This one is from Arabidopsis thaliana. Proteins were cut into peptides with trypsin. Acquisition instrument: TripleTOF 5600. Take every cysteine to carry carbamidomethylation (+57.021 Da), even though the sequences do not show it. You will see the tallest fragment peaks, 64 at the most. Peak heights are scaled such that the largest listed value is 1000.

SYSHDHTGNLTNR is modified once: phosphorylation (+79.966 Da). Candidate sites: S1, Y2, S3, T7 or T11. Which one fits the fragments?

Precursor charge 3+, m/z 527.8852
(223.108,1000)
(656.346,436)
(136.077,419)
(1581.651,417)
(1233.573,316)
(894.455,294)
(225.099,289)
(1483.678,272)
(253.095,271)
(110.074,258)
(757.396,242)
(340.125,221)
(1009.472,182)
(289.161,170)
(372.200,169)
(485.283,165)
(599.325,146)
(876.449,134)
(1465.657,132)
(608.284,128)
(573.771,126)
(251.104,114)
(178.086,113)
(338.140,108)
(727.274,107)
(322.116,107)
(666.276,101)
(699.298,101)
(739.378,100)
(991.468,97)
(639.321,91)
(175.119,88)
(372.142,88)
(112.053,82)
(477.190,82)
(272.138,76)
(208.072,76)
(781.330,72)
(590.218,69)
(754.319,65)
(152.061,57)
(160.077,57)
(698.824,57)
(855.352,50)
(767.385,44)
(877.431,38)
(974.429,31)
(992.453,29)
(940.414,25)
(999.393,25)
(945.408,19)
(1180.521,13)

The modified residue is T11: SYSHDHTGNLT(+79.97)NR. The observation of y6 at 754.319 and b9 at 999.393 is consistent with T11 and inconsistent with T7. What is seen for b3 at 338.140, b5 at 590.218 and b6 at 727.274 fits T11 and does not fit S3. For b2 at 251.104, b3 at 338.140 and b6 at 727.274, T11 gives a match and placement on Y2 gives none.

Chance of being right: 99%
Labelled peaks:
110.07  H immonium
136.08  Y immonium
175.12  y1
223.11  a2
225.10  int SH
251.10  b2
253.10  int HD
272.14  y2-NH3
289.16  y2
322.12  int SHD-H2O
338.14  b3
340.13  int SHD
372.20  y3-H3PO4
485.28  y4-H3PO4
573.77  y10-H3PO4^2
590.22  b5
599.33  y5-H3PO4
656.35  y6-H3PO4
666.28  y11^2
698.82  y12-H3PO4^2
727.27  b6
754.32  y6
757.40  y7-H3PO4
894.46  y8-H3PO4
974.43  y8-H2O
999.39  b9
1009.47  y9-H3PO4
1233.57  y11-H3PO4
1581.65  prec